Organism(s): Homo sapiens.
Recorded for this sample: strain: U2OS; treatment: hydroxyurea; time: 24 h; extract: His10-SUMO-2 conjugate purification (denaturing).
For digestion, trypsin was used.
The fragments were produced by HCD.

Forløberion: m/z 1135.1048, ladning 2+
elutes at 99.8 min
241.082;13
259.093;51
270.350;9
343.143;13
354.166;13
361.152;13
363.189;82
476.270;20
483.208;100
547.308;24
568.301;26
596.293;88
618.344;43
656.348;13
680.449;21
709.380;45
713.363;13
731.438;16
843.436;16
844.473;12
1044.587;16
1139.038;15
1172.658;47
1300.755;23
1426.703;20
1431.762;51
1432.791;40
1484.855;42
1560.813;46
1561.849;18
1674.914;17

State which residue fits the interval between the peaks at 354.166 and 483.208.
The difference is 129.042, which corresponds to glutamate (E), residue mass 129.043.

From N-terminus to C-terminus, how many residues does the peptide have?
20 residues in total.

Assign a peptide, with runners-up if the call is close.
[Gln->pyro-Glu]-QLEEILEMKQEALLAAISEK
Estimated confidence: 99%

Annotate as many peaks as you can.
483.208 is b4; 596.293 is b5; 363.189 is y3; 259.093 is EE internal; 1431.762 is y13; 1172.658 is y11; 1560.813 is y14; 709.380 is b6; 618.344 is y6; 568.301 is a5; 547.308 is y5; 1300.755 is y12; 476.270 is y4; 1044.587 is y10; 731.438 is y7; 713.363 is b12++; 354.166 is b3; 241.082 is EE-H2O internal

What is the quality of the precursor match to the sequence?
Calculated m/z: 1135.1034; error: +1.2 ppm.